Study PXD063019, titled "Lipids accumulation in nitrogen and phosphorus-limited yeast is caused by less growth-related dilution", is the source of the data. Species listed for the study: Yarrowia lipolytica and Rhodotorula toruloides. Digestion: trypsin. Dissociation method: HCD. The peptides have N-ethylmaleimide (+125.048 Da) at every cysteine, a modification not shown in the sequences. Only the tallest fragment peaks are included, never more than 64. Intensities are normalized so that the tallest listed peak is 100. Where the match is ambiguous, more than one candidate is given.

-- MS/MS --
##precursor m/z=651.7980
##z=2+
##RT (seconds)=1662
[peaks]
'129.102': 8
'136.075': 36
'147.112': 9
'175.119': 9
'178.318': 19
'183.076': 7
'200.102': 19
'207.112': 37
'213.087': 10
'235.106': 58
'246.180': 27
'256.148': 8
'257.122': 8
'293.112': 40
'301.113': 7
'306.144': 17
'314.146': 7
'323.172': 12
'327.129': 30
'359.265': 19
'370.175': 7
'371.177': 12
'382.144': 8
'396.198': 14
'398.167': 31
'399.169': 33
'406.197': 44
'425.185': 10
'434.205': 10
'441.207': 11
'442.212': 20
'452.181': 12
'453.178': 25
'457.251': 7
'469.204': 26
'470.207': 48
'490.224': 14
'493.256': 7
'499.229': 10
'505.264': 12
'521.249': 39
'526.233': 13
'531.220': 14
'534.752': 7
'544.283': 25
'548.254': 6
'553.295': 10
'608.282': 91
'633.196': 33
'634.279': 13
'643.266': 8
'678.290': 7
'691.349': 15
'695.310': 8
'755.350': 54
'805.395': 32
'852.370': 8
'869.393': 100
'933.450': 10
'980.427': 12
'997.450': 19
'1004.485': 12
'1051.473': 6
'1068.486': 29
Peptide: YAAQNFSGAM(ox)AR, probability 99%
Calculated mass: 1301.5823 Da
Explained intensity: 54%
Observed mass: 1301.581 Da
Interpreted peaks: {"136.075": "immonium Y", "175.119": "y1", "200.102": "internal AQ", "207.112": "a2", "235.106": "b2", "306.144": "b3", "314.146": "internal AQN", "434.205": "b4", "457.251": "y5-CH4SO", "490.224": "y9-H2O++", "499.229": "y9++", "521.249": "y5", "526.233": "y10-NH3++", "531.220": "b5-NH3", "534.752": "y10++", "544.283": "y6-CH4SO", "608.282": "y6", "678.290": "b6-NH3", "691.349": "y7-CH4SO", "695.310": "b6", "755.350": "y7", "805.395": "y8-CH4SO", "852.370": "y8-NH3", "869.393": "y8", "933.450": "y9-CH4SO", "980.427": "y9-NH3", "997.450": "y9", "1004.485": "y10-CH4SO", "1068.486": "y10"}